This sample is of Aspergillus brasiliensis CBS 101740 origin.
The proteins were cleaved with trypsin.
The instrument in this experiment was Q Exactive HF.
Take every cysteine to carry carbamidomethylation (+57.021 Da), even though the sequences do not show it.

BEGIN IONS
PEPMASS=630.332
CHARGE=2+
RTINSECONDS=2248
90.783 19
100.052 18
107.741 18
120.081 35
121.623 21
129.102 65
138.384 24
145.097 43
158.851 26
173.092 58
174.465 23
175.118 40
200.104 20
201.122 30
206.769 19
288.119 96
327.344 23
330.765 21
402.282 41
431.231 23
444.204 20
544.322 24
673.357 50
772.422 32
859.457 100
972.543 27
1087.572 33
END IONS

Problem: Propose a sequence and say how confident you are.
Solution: TADLSVEIQQR
Match probability: 0.99
Also possible: none

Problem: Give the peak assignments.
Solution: {"a2": 145.097, "b2": 173.092, "y1": 175.118, "LS internal": 201.122, "b3": 288.119, "y3": 431.231, "y4": 544.322, "y5": 673.357, "y6": 772.422, "y7": 859.457, "y8": 972.543, "y9": 1087.572}

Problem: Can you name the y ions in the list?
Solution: y1, y3, y4, y5, y6, y7, y8 and y9.

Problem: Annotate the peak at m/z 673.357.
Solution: m/z 673.357 is labelled y5, which refers to the last 5 residues (EIQQR), charge 1+.

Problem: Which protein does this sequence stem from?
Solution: AP-1 complex subunit gamma (ASPBRDRAFT_193832, A0A1L9UTV0), residues 561 to 571.

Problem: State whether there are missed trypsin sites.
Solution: None present.